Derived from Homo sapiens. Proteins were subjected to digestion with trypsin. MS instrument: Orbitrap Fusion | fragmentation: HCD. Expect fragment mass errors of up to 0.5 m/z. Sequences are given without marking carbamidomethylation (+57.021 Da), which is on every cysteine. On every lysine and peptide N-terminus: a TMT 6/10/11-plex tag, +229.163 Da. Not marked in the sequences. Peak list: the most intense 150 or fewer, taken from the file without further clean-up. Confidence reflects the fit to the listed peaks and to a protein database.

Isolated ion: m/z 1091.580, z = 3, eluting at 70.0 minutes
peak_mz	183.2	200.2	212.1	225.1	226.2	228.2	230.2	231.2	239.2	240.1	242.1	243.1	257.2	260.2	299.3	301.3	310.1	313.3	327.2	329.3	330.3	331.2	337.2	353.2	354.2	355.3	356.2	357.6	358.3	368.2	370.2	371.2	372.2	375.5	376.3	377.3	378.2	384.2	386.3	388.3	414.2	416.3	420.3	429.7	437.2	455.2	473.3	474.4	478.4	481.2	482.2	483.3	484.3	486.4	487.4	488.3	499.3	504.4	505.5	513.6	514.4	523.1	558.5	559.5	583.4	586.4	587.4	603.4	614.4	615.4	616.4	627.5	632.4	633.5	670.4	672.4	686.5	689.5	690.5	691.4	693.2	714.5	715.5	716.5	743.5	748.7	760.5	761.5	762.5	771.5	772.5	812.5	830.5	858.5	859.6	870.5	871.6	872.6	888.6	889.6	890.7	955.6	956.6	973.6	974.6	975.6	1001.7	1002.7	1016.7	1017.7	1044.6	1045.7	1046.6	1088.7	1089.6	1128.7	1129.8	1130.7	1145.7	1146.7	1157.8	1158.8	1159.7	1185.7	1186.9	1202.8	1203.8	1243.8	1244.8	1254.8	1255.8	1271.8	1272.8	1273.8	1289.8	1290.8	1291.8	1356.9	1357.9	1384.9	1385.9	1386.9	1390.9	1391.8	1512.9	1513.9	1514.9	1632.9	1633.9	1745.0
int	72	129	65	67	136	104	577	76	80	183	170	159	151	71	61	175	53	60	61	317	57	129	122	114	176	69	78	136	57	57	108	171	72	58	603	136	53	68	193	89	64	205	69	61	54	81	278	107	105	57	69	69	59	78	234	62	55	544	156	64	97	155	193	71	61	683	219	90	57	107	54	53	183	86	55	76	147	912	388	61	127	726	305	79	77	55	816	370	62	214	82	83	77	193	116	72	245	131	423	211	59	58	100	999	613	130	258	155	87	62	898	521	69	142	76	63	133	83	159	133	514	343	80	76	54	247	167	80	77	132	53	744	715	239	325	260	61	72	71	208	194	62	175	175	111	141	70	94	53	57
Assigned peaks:
y1: 376.3
y2: 504.4
y3: 632.4
y4: 689.5
y5: 760.5
y6: 888.6
y7: 1001.7
y8: 1088.7
y9: 1145.7
y10: 1202.8
y11: 1289.8
y12: 1390.9
y14: 1632.9
b1: 329.3
b2: 416.3
b3: 473.3
b4: 586.4
b5: 714.5
b6: 771.5
b7: 858.5
b8: 973.6
b9: 1044.6
b10: 1157.8
b11: 1271.8
b12: 1384.9
b13: 1512.9
y2-H2O: 486.4
y3-H2O: 614.4
y3-NH3: 615.4
y4-NH3: 672.4
y6-NH3: 871.6
y9-NH3: 1128.7
y10-NH3: 1185.7
b8-H2O: 955.6
b8-NH3: 956.6
b11-NH3: 1254.8
a1: 301.3
a2: 388.3
a4: 558.5
a7: 830.5
a9: 1016.7
a12: 1356.9
y2-NH3 or b8^2+: 487.4
y1 isotope: 377.3
b3 isotope: 474.4
y2 isotope: 505.5
b4 isotope: 587.4
y3-NH3 isotope: 616.4
y3 isotope: 633.5
y4 isotope: 690.5
b5 isotope: 715.5
y5 isotope: 761.5
b6 isotope: 772.5
b7 isotope: 859.6
y6-NH3 isotope: 872.6
y6 isotope: 889.6
b8 isotope: 974.6
y7 isotope: 1002.7
b9 isotope: 1045.7
y8 isotope: 1089.6
y9 isotope: 1146.7
b10 isotope: 1158.8
y10-NH3 isotope: 1186.9
y10 isotope: 1203.8
b11-NH3 isotope: 1255.8
b11 isotope: 1272.8
y11 isotope: 1290.8
b12 isotope: 1385.9
y12 isotope: 1391.8
y14 isotope: 1633.9
Sequence: VSGLQGSDALNIQQNQTSGGSLQAGQQK [99%]
Molecular formula: C130[13C]8H232N40[15N]2O49 | Calculated monoisotopic mass: 3271.7162 Da | Intensity explained: 71% | Bonds covered: 26 of 27 | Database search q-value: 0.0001 | Measured neutral mass: 3271.718 Da | Order not shown by the fragments: N15-Q16